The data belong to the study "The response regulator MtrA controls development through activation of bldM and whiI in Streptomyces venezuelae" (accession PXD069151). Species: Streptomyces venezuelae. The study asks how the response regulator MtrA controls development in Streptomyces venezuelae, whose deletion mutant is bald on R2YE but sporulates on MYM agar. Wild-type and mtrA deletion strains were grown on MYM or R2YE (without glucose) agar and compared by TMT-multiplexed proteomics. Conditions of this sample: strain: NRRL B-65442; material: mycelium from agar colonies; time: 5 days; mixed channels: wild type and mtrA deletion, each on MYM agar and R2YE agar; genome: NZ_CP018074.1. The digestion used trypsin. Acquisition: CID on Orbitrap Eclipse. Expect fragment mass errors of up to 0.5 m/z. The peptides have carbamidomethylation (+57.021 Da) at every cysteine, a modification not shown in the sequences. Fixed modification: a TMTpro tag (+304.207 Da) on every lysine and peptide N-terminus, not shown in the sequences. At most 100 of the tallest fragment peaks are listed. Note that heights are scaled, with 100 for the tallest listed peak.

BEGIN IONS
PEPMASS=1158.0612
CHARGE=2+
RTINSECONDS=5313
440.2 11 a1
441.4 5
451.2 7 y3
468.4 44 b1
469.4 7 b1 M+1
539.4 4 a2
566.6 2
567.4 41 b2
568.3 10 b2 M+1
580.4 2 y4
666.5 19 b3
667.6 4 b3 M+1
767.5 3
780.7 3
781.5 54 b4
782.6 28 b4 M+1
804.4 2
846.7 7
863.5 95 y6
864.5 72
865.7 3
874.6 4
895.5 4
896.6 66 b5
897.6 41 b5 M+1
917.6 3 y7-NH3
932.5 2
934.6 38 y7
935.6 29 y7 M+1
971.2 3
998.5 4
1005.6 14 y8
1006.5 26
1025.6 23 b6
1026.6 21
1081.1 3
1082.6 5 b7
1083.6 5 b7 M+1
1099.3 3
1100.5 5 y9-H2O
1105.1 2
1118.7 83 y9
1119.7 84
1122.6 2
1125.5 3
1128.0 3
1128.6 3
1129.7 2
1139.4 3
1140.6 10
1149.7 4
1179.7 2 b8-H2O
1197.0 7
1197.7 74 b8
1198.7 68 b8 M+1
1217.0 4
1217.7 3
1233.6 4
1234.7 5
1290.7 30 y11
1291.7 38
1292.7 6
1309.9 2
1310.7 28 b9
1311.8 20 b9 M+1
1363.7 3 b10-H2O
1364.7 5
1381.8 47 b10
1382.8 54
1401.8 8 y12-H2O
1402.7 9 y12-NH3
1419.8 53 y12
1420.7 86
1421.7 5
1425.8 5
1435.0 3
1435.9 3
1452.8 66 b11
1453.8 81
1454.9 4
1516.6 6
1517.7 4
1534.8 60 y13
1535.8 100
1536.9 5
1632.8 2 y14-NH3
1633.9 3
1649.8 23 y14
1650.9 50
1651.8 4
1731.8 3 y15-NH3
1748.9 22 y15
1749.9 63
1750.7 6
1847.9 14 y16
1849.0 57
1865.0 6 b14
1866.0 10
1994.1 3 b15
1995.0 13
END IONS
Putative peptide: YVVDDEGDLAAPWEEFR
Confidence: confident
Calculated mass: 2314.1078 Da; Order taken from the database: P12-W13, F16-R17